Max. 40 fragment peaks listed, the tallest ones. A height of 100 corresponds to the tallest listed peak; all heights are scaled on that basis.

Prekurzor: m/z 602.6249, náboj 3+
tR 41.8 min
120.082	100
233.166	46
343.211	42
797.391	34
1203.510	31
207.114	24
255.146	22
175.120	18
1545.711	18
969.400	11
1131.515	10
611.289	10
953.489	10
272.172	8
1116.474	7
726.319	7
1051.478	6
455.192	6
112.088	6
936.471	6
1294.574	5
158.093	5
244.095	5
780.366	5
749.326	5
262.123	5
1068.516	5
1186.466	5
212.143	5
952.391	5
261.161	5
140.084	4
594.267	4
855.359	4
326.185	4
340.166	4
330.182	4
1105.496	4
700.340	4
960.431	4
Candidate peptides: {"FISFNEDRPNQDAPR": 0.99}
Molecular formula: C78H116N24O26
Calculated monoisotopic mass: 1804.8493 Da
Share of listed intensity explained: 70%
Backbone bonds with an ion: 8 of 14
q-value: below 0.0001
Organism: Corynebacterium glutamicum
Residues the ladder does not order: F1-I2, S3-E6, N10-D12
Matched peaks: 112.09: R-NH3 immonium | 120.08: F immonium | 158.09: y1-NH3 | 175.12: y1 | 233.17: a2 | 244.10: int. NE | 255.15: y2-NH3 | 261.16: b2 | 272.17: y2 | 326.19: y3-NH3 | 330.18: b3-H2O | 343.21: y3 | 455.19: int. PNQD | 700.34: y6 | 780.37: y7-NH3 | 797.39: y7 | 936.47: y8-NH3 | 953.49: y8 | 1068.52: y9 | 1294.57: y11-NH3 | 1545.71: y13

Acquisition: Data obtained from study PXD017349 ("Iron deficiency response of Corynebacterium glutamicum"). Origin (species): Corynebacterium glutamicum ATCC 13032. Cells disrupted by bead beating; soluble proteins digested in solution with trypsin; ultrafiltered through a 10 kDa filter; nanoLC-MS/MS shotgun (DDA) and SWATH-MS on a TripleTOF 6600. Sample conditions: strain: ATCC 13032; genotype: wild type; material: cells; medium: glucose minimal medium; time: late exponential phase; treatment: regular iron; dose: 36 µM iron. The protease used was trypsin. Acquired on TripleTOF 6600.